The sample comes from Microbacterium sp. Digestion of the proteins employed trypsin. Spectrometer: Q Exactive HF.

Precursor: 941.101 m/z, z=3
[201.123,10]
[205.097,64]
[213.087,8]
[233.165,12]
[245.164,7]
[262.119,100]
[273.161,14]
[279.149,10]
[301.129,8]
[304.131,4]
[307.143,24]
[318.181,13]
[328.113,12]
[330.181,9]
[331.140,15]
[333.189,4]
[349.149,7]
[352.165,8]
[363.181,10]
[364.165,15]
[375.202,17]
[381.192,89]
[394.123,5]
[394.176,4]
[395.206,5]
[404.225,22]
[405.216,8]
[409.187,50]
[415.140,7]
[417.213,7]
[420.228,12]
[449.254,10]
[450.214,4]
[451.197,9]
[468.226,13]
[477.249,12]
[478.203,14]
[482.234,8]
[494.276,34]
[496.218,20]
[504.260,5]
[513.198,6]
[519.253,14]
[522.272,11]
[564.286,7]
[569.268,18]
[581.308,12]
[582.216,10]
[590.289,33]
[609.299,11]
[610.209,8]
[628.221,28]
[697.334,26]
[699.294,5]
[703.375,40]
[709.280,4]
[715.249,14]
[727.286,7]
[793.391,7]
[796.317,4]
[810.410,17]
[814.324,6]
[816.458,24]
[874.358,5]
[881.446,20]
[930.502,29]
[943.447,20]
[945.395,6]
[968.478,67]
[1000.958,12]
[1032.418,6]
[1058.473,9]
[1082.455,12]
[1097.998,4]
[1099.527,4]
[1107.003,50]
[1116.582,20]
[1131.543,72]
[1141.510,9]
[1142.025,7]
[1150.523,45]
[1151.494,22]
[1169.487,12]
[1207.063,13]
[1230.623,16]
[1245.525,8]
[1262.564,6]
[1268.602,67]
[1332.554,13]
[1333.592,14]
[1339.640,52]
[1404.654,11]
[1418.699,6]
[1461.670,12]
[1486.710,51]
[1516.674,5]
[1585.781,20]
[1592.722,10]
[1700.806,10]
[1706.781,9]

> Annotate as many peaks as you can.
395.21 y3 | 482.23 y4 | 569.27 y5 | 697.33 y6 | 810.41 y7 | 881.45 y8 | 968.48 y9 | 1131.54 y10 | 1268.60 y11 | 1339.64 y12 | 1486.71 y13 | 1585.78 y14 | 793.39 y14^2+ | 1700.81 y15 | 943.45 y18^2+ | 1000.96 y19^2+ | 1058.47 y20^2+ | 1107.00 y21^2+ | 1150.52 y22^2+ | 1207.06 y23^2+ | 205.10 b2 | 262.12 b3 | 409.19 b4 | 522.27 b5 | 609.30 b6 | 1098.00 y21-18^2+ | 1141.51 y22-18^2+ | 504.26 b5-18 | 381.19 a4 | 494.28 a5 | 581.31 a6 | 201.12 int IS | 213.09 int PD | 301.13 int HY | 318.18 int GFI | 328.11 int PDD | 352.17 int FGF | 405.22 int GFIS

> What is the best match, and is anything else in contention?
1. GFGFISPDDGGADVFAHYSAIQSSGYR, 0.99
Probably co-isolated: YDDYNGPRPALAAGMNWNLLADASAR, 3+, precursor 941.45. Ions: 333.19 y3 | 394.12 b3 | 404.23 y4 | 519.25 y5 | 590.29 y6 | 703.38 y7 | 816.46 y8 | 930.50 y9 | 1116.58 y10 | 1230.62 y11 | 1404.65 b13 | 1461.67 b14 | 1592.72 b15